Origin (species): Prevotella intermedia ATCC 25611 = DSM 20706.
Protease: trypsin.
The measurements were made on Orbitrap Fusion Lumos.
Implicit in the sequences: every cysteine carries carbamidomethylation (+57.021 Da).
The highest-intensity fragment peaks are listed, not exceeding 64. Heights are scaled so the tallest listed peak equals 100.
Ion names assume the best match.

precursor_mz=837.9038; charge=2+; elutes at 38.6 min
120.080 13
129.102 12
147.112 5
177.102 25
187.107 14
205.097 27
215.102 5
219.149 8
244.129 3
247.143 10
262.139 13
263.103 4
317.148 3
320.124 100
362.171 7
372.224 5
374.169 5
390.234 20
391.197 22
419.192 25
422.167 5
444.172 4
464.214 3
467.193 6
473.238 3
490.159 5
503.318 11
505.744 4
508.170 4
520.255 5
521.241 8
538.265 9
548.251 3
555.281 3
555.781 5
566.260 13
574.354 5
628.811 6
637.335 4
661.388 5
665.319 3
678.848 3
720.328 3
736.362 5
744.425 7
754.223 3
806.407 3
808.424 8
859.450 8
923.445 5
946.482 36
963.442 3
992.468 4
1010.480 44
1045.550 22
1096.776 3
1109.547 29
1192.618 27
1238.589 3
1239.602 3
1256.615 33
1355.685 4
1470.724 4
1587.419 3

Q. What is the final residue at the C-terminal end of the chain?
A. K = lysine.

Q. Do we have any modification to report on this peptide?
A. Yes, report oxidation on M9.

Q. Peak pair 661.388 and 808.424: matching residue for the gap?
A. The observed gap, 147.036, agrees with the residue mass of methionine (M) with oxidation, 147.035.

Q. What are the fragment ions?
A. 147.112 y1+ | 262.139 y2+ | 390.234 y3+ | 503.318 y4+ | 574.354 y5+ | 661.388 y6+ | 808.424 y7+ | 923.445 y8+ | 1010.480 y9+ | 505.744 y9++ | 1109.547 y10+ | 555.281 y10++ | 1256.615 y11+ | 628.811 y11++ | 1355.685 y12+ | 1470.724 y13+ | 205.097 b2+ | 320.124 b3+ | 419.192 b4+ | 566.260 b5+ | 129.102 y1-H2O+ | 244.129 y2-H2O+ | 372.224 y3-H2O+ | 744.425 y7-CH4SO+ | 859.450 y8-CH4SO+ | 946.482 y9-CH4SO+ | 992.468 y9-H2O+ | 1045.550 y10-CH4SO+ | 1192.618 y11-CH4SO+ | 548.251 b5-H2O+ | 177.102 a2+ | 391.197 a4+ | 538.265 a5+ | 187.107 int. VS | 215.102 int. DV | 219.149 int. VF-CO | 247.143 int. VF | 263.103 int. FD | 362.171 int. FDV | 120.080 F immonium

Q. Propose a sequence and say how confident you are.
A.
- GFDVFVSDM[Oxidation]SAIKDK | 99%

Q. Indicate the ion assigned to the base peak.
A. The signal at m/z 320.124 is annotated b3+: the first 3 residues (GFD), charge 1+.

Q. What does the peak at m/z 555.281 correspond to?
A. The signal at m/z 555.281 corresponds to y10++, namely the last 10 residues (VSDMSAIKDK), charge 2+.